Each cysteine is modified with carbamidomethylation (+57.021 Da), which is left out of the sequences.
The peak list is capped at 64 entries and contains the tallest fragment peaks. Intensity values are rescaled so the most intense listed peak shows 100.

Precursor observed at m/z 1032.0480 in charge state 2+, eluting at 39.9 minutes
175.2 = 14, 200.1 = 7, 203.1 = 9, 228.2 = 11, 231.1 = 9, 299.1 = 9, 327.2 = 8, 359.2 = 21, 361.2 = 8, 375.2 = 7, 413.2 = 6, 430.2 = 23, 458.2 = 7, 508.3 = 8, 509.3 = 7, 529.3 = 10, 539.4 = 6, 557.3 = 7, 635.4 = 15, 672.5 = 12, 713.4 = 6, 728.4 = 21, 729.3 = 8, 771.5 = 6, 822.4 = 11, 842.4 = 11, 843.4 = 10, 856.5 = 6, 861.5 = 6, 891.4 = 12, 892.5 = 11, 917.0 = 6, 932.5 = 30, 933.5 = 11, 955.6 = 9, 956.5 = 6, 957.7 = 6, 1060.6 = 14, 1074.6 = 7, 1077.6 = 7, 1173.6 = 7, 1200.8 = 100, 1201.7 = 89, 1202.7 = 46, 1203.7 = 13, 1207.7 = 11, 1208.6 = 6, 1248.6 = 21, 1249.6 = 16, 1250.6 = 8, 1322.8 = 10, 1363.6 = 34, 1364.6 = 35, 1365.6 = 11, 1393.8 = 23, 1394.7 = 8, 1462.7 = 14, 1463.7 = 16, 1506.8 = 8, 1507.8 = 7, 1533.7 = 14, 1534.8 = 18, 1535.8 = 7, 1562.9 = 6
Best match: TELNVLADFKPTVPEAYR (90%)
Modified residues: none
Calculated monoisotopic mass: 2062.0735 Da
Intensity explained: 26%
Bond coverage: 10 of 17
Protein match: PfkB domain protein (Nmar_1745, A9A2W4)
Location: 94-111
Observed mass: 2062.081 Da
Order not shown by the fragments: T1-E2, L3-N4, P11-V13, P14-Y17
Identified fragments:
- 175.2: y1
- 203.1: a2
- 231.1: b2
- 430.2: a4
- 458.2: b4
- 529.3: a5
- 539.4: b5-H2O
- 557.3: b5
- 635.4: y5
- 713.4: a7
- 856.5: b8
- 917.0: y16 2+
- 932.5: y8
- 933.5: y8 M+1
- 1060.6: y9
- 1207.7: y10
- 1208.6: y10 M+1
- 1322.8: y11
- 1393.8: y12
- 1394.7: y12 M+1
- 1506.8: y13

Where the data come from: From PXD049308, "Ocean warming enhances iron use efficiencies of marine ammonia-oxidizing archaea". organism=Nitrosopumilus maritimus SCM1. Sample details: strain: SCM1; material: whole cells; medium: trace metal clean medium with 1 mM ammonia. Proteins were proteolysed with trypsin. These spectra were measured on Orbitrap Fusion. Fragment masses are of low resolution, good to about 0.5 m/z.